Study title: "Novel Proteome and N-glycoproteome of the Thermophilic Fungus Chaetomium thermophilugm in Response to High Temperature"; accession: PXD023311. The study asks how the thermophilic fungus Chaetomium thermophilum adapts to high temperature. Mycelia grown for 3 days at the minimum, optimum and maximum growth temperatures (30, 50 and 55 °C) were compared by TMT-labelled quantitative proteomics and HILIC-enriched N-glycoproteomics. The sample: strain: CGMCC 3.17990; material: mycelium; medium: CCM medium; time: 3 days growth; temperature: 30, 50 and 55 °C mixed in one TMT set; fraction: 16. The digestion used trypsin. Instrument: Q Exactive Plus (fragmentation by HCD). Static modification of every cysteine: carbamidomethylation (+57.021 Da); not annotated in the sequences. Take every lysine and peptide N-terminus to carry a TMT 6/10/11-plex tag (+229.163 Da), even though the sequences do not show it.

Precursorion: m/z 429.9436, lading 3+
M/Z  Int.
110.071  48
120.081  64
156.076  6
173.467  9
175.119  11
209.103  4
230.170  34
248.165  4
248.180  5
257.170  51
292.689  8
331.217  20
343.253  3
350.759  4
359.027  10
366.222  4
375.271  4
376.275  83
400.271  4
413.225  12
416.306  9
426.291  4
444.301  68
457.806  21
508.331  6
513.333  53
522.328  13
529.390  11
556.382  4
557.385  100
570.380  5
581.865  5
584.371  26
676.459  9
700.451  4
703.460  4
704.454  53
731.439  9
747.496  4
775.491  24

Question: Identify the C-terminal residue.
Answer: That is lysine (K).

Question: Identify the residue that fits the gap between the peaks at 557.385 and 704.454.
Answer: The interval measures 147.069 and matches phenylalanine (F), residue mass 147.068.

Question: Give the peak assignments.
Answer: 110.07 imm. H, 120.08 imm. F, 209.10 internal AH, 230.17 intact tag, 257.17 y2++, 292.69 y3++, 331.22 b1, 366.22 y4++, 376.28 y1, 416.31 a2, 426.29 b2-H2O, 444.30 b2, 513.33 y2, 529.39 a3, 557.39 b3, 584.37 y3, 676.46 a4, 704.45 b4, 731.44 y4, 747.50 a5, 775.49 b5

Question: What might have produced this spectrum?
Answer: TLLFAHK, near certain

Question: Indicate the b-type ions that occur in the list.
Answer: b1, b2, b3, b4 and b5.

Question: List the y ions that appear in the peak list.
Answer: y1, y2, y3 and y4.

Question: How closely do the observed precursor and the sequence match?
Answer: Theory gives m/z 429.9445; the error is then -2.1 ppm.

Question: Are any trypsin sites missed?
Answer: There are none.